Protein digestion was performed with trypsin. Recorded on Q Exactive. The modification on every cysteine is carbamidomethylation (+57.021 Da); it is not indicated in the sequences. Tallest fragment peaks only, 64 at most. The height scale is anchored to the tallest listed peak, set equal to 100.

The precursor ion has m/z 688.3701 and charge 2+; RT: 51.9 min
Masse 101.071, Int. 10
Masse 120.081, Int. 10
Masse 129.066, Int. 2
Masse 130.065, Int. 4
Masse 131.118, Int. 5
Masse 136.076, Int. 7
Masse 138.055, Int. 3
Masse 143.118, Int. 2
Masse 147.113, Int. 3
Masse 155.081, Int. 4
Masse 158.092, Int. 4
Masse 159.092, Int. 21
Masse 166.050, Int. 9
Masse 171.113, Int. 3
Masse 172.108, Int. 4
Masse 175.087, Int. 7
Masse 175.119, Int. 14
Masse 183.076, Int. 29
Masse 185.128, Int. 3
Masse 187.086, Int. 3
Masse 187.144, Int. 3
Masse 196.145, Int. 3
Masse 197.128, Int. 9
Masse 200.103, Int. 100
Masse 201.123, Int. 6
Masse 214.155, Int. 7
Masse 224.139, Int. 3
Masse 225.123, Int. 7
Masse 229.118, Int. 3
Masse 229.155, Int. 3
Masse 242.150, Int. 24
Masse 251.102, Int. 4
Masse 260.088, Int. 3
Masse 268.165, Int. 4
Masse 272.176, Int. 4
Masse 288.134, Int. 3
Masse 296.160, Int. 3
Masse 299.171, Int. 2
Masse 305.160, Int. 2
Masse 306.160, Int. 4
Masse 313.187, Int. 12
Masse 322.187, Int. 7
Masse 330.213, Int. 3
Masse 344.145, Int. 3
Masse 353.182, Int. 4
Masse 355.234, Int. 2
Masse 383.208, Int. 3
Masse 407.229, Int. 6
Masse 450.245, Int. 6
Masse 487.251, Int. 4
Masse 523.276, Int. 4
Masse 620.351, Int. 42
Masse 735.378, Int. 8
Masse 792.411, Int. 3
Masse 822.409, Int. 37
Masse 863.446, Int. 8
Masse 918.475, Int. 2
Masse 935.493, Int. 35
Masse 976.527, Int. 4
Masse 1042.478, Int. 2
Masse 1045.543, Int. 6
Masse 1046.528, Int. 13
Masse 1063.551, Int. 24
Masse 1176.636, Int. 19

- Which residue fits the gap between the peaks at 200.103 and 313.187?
  The peaks are 113.084 apart, matching leucine or isoleucine (L/I) with residue mass 113.084.

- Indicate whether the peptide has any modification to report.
  Nope.

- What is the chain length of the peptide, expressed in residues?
  Length: 12 residues.

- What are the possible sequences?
  AQIQLSDGLQFR (confidence 0.99)

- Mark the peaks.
  175.119 is y(1)+ +R, 322.187 is y(2)+ +F, 450.245 is y(3)+ +Q, 620.351 is y(5)+ +GL, 735.378 is y(6)+ +D, 822.409 is y(7)+ +S, 935.493 is y(8)+ +L, 1063.551 is y(9)+ +Q, 1176.636 is y(10)+ +I, 200.103 is b(2)+ +AQ, 313.187 is b(3)+ +I, 158.092 is y(1)-NH3+, 305.160 is y(2)-NH3+, 918.475 is y(8)-NH3+, 1045.543 is y(9)-H2O+, 1046.528 is y(9)-NH3+, 523.276 is y(9)-H2O++, 183.076 is b(2)-NH3+, 296.160 is b(3)-NH3+, 172.108 is a(2)+, 143.118 is internal GL-CO, 171.113 is internal GL, 201.123 is internal LS, 214.155 is internal QI-CO, 242.150 is internal QI, 260.088 is internal SDG, 299.171 is internal GLQ, 355.234 is internal IQL, 101.071 is imm Q, 120.081 is imm F